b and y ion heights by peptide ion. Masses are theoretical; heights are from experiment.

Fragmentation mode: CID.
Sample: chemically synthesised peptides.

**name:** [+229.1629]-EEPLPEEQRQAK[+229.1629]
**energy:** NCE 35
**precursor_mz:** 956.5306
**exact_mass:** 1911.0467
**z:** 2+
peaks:
712.91:100 y10²⁺
1424.81:68 y10
488.26:55 b2
859.53:53 y5
1214.67:53 y8
777.43:50 y11²⁺
924.49:48 b6
768.90:43 b11²⁺
698.39:42 b4
1053.53:30 b7
988.57:25 y6
359.21:24 b1
607.84:20 y8²⁺
585.31:19 b3
376.28:10 y1
575.37:10 y3
669.35:8 b9²⁺
1536.79:8 b11
1553.85:8 y11
731.47:6 y4
733.38:6 b10²⁺
447.31:5 y2
664.38:5 y9²⁺
1181.59:5 b8
1337.69:5 b9
1327.75:4 y9
494.79:3 y6²⁺
559.31:3 y7²⁺
795.45:3 b5
1465.75:2 b10

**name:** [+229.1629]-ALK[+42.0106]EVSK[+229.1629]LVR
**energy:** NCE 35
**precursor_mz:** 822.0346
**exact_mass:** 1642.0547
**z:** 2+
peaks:
812.51:100 b5
584.40:70 b3
744.53:58 y4
1059.67:53 y7
713.44:52 b4
734.98:50 b9²⁺
930.63:48 y6
685.44:45 b8²⁺
1468.95:41 b9
1229.78:30 y8
1342.86:24 y9
301.21:22 b1
628.90:21 b7²⁺
414.29:20 b2
831.56:20 y5
671.93:18 y9²⁺
1369.88:10 b8
387.27:8 y3
1256.80:8 b7
615.39:7 y8²⁺
899.54:7 b6
465.82:4 y6²⁺
274.19:2 y2
530.34:2 y7²⁺

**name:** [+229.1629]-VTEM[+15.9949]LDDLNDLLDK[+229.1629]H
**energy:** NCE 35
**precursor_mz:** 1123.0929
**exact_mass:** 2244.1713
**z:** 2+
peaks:
1045.56:100 b14²⁺
513.33:82 y2
1049.50:71 b7
1196.68:65 y8
1311.71:59 y9
854.53:53 y5
934.48:41 b6
1391.66:35 b10
1732.85:35 b13
770.41:24 y11²⁺
958.98:24 y14²⁺
1083.60:24 y7
559.33:18 b3
706.36:18 b4
628.36:12 y3
741.45:12 y4
819.45:12 b5
908.45:12 y13²⁺
969.56:12 y6
1426.74:12 y10
1539.82:12 y11
713.87:6 y10²⁺
843.93:6 y12²⁺
1162.59:6 b8
1276.63:6 b9
1504.74:6 b11
1617.82:6 b12
1686.86:6 y12

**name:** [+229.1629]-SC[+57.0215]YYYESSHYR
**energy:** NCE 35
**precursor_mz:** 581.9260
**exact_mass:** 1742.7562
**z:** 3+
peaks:
803.36:100 b4
640.30:88 b3
649.31:87 y5
778.35:68 y6
941.41:39 y7
562.27:37 y4
471.21:29 y7²⁺
785.33:25 b10²⁺
477.23:24 b2
475.24:23 y3
966.42:20 b5
338.18:17 y2
703.80:13 b9²⁺
552.74:12 y8²⁺
325.16:10 y5²⁺
1095.47:7 b6
175.12:6 y1
389.68:6 y6²⁺
238.12:5 y3²⁺
634.27:4 y9²⁺
1104.47:4 y8
281.64:3 y4²⁺
1269.53:3 b8
317.20:2 b1
1182.50:2 b7
714.29:1 y10²⁺

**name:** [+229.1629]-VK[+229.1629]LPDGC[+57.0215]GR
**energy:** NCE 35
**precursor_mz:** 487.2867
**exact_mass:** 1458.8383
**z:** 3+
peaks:
506.33:100 b5²⁺
449.19:56 y4
400.29:21 b3²⁺
343.75:16 b2²⁺
643.37:14 b8²⁺
661.27:13 y6
566.31:12 y8²⁺
614.86:9 b7²⁺
329.24:8 b1
534.84:5 b6²⁺
175.12:2 y1
564.22:2 y5
774.36:2 y7
331.14:1 y6²⁺
799.58:1 b3

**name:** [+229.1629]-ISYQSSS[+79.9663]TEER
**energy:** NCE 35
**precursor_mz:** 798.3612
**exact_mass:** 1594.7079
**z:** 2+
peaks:
721.41:100 b4
534.25:71 y4
304.16:62 y2
701.25:37 y5
1421.60:35 b10
593.35:28 b3
1253.47:28 y10
343.25:25 b1
430.29:24 b2
627.24:18 y10²⁺
875.31:18 y7
1292.56:16 b9
808.44:14 b5
433.20:11 y3
895.47:9 b6
1062.47:9 b7
438.16:8 y7²⁺
583.72:8 y9²⁺
1166.44:8 y9
502.19:3 y8²⁺
1163.52:3 b8
1003.37:2 y8

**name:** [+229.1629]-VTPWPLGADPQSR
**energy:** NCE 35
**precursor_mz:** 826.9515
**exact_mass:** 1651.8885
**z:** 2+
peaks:
487.26:100 y4
1166.64:87 b9
1223.62:18 y11
430.29:11 b2
713.42:11 b4
940.48:10 y9
1324.66:8 y12
329.24:6 b1
470.75:5 y9²⁺
923.56:4 b6
662.84:2 y12²⁺
730.35:2 y7
1051.61:2 b8
980.58:1 b7
1126.56:1 y10

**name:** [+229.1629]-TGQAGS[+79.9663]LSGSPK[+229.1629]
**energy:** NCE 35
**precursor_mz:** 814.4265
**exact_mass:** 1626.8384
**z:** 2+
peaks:
473.33:100 y2
376.28:44 y1
704.41:35 y5
617.38:33 y4
560.36:26 y3
516.30:20 b3
587.34:19 b4
644.36:16 b5
1155.52:14 b10
1041.52:12 y8
1112.56:8 y9
1068.49:7 b9
620.81:6 y10²⁺
331.22:5 b1
388.24:5 b2
1252.58:5 b11
649.32:4 y11²⁺
1297.64:4 y11
924.44:3 b7
984.50:3 y7
1011.47:3 b8
521.26:2 y8²⁺
817.50:2 y6
409.25:1 y6²⁺

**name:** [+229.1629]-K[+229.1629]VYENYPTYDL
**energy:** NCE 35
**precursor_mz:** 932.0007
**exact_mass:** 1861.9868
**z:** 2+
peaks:
866.45:100 b10²⁺
1255.71:33 b6
628.36:25 b6²⁺
727.41:24 b8²⁺
608.29:16 y5
546.83:9 b5²⁺
1092.65:9 b5
808.94:8 b9²⁺
978.60:6 b4
771.36:5 y6
587.43:4 b1
676.88:4 b7²⁺
686.50:3 b2
849.56:3 b3

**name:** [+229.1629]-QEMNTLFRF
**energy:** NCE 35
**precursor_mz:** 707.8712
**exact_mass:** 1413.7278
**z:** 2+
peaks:
625.33:100 b8²⁺
928.47:51 y7
946.49:46 b6
487.27:41 b2
1057.51:40 y8
833.40:32 b5
1093.55:27 b7
358.23:21 b1
618.31:18 b3
732.35:18 b4
582.34:12 y4
469.26:11 y3
797.43:10 y6
683.39:9 y5
322.19:5 y2
464.74:5 y7²⁺
399.22:2 y6²⁺
529.26:2 y8²⁺
291.67:1 y4²⁺

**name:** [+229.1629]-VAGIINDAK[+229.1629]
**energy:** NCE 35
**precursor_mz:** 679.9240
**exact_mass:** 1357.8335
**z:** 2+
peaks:
447.31:100 y2
912.54:83 b7
1030.61:36 y8
570.38:35 b4
789.47:28 y5
959.57:22 y7
329.24:20 b1
457.30:18 b3
400.28:13 b2
376.28:11 y1
562.34:8 y3
983.57:7 b8
797.51:6 b6
683.47:5 b5
902.55:5 y6
515.81:2 y8²⁺

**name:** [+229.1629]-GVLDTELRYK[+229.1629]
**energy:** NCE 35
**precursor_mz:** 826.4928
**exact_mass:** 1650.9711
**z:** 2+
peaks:
614.37:100 b4
1038.61:85 y6
808.52:83 y4
519.81:41 y6²⁺
844.46:34 b6
1266.73:16 y8
386.26:15 b2
499.34:14 b3
539.34:13 y2
1153.64:13 y7
287.19:9 b1
557.33:9 b8²⁺
376.28:7 y1
1113.65:7 b8
695.44:6 y3
715.42:6 b5
1276.71:6 b9
638.86:5 b9²⁺
937.57:4 y5
957.55:4 b7
1365.79:3 y9
577.32:2 y7²⁺
633.87:2 y8²⁺
683.40:2 y9²⁺

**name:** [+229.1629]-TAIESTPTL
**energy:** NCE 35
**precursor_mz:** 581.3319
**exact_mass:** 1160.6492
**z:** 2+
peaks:
832.46:100 b6
402.26:62 b2
330.20:49 y3
515.34:49 b3
331.22:7 b1
644.38:5 b4
831.45:5 y8
731.41:4 b5
233.15:2 y2
431.25:2 y4
518.28:2 y5
647.32:2 y6